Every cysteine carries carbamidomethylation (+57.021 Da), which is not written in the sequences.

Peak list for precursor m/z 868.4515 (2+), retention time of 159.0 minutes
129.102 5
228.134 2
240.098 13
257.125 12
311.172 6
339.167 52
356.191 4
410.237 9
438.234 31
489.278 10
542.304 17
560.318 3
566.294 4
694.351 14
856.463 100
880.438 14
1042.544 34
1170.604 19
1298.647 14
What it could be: {"(-17.03)-QQVVQQWPQAAGSLGR": 0.90}
PTMs: cyclisation to pyroglutamate on the N-terminus; Elemental formula: C76H118N24O23; Matched intensity: 95%; From protein: Lipoprotein (PP_1325, Q88N87); Species: Pseudomonas putida; Precursor neutral mass: 1734.888 Da; Stretches of unproven order: Q1-Q2, P8-A10, G12-R16
Peak annotations: 228.134 int(QV) | 240.098 b_2 | 257.125 int(QQ) | 311.172 a_3 | 339.167 b_3 | 356.191 int(VQQ) | 410.237 a_4 | 438.234 b_4 | 489.278 y_5 | 542.304 y_6-H2O | 560.318 y_6 | 566.294 b_5 | 694.351 b_6 | 856.463 y_9 | 880.438 b_7 | 1042.544 y_10 | 1170.604 y_11

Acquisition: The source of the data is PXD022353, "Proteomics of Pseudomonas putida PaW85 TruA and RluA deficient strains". The sample comes from Pseudomonas putida KT2440. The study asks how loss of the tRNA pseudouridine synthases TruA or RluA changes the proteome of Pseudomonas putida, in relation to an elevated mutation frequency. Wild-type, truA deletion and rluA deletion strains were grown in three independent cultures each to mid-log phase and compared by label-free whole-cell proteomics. Sample details: strain: PaW85 (KT2440 isogenic); material: whole cells; genotype: rluA deletion; medium: M9 glucose + casamino acids; time: mid-log phase. Digestion protease: trypsin. The instrument was LTQ Orbitrap XL.